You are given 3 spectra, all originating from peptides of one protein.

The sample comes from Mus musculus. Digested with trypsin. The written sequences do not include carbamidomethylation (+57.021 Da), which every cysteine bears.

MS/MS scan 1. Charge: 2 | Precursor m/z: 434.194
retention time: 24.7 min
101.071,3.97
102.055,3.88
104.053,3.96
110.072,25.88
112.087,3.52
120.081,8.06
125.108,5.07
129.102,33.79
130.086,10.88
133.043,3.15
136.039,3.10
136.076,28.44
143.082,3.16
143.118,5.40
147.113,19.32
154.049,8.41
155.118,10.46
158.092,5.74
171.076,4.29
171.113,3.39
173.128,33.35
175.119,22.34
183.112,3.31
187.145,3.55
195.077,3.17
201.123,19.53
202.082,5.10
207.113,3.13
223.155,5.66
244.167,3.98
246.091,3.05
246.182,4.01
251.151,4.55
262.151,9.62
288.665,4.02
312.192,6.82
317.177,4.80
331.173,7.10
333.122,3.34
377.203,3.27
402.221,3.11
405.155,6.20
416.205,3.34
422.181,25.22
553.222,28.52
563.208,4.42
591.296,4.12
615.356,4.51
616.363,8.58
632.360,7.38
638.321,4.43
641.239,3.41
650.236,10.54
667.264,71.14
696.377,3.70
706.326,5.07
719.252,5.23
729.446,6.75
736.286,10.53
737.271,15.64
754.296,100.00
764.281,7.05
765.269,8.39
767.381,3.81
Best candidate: LSNMCSR
Reliability: firm, 99%
Ions assigned:
104.05 → immonium M
112.09 → immonium R-NH3
133.04 → immonium C(cam)
158.09 → y1-NH3
173.13 → a2
175.12 → y1
183.11 → b2-H2O
201.12 → b2
202.08 → internal-SN
246.09 → internal-NM
262.15 → y2
333.12 → internal-SNM
405.16 → y3-NH3
422.18 → y3
553.22 → y4
650.24 → y5-NH3
667.26 → y5
736.29 → y6-H2O
737.27 → y6-NH3
754.30 → y6

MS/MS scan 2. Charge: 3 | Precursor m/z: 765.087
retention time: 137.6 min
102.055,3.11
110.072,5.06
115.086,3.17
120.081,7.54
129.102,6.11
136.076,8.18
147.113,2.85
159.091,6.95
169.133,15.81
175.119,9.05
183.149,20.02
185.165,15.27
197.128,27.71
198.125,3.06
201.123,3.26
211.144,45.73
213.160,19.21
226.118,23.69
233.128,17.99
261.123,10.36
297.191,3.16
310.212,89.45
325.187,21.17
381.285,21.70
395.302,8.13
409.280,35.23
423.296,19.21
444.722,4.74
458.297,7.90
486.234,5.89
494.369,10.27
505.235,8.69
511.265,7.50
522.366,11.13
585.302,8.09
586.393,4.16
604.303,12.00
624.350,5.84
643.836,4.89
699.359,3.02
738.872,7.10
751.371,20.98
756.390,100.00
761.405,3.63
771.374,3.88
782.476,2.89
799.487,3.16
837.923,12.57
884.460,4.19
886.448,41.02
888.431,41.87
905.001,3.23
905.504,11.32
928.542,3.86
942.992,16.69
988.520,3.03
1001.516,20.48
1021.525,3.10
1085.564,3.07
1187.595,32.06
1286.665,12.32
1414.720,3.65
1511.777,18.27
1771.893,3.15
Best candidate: VPLVIPYPQVWIHFVSNER
Reliability: firm, 99%
Ions assigned:
102.06 → immonium E
110.07 → immonium H
120.08 → immonium F
136.08 → immonium Y
159.09 → immonium W
169.13 → a2
175.12 → y1
183.15 → internal-PL-CO
185.17 → internal-LV-CO
197.13 → b2
198.13 → internal-PQ-CO
211.14 → internal-PL
213.16 → internal-LV
226.12 → internal-PQ
233.13 → internal-PY-CO
261.12 → internal-PY
310.21 → b3
325.19 → internal-PQV
381.29 → a4
409.28 → b4
423.30 → internal-PLVI
444.72 → y7^2
486.23 → internal-PYPQ
494.37 → a5
505.24 → y4
511.27 → internal-PQVW
522.37 → b5
585.30 → y9-H2O^2
604.30 → y5
624.35 → internal-PQVWI
643.84 → y10^2
751.37 → y6
756.39 → y12^2
761.41 → internal-PQVWIH
782.48 → b7
837.92 → y13^2
886.45 → y14^2
888.43 → y7
942.99 → y15^2
1001.52 → y8
1187.60 → y9
1286.67 → y10
1414.72 → y11
1511.78 → y12
1771.89 → y14

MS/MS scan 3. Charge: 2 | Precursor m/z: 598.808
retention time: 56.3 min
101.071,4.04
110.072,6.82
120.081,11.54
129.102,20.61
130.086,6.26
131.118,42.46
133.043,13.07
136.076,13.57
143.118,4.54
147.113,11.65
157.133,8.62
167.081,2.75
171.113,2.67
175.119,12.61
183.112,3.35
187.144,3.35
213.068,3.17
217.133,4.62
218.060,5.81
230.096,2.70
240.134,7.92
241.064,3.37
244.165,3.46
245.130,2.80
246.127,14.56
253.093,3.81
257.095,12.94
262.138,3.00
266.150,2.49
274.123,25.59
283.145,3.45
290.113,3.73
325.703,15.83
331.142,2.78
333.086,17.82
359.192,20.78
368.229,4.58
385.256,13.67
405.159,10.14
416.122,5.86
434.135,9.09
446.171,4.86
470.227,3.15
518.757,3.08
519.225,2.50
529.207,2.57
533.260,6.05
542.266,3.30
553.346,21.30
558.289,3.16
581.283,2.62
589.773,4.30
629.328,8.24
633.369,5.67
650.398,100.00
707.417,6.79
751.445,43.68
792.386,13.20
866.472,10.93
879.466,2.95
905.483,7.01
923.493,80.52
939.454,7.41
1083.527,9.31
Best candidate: LCGDTPPAPIR
Reliability: firm, 99%
Ions assigned:
133.04 → immonium C(cam)
175.12 → y1
218.06 → internal-CG
246.13 → a2
266.15 → internal-PPA
274.12 → b2
325.70 → y6^2
331.14 → b3
333.09 → internal-CGD
368.23 → y3-NH3
385.26 → y3
434.14 → internal-CGDT
446.17 → b4
529.21 → b5-H2O
533.26 → y10-H2O^2
542.27 → y10^2
553.35 → y5
633.37 → y6-NH3
650.40 → y6
751.45 → y7
866.47 → y8
905.48 → y9-H2O
923.49 → y9
1083.53 → y10

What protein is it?
Cubilin (Cubn, Q9JLB4).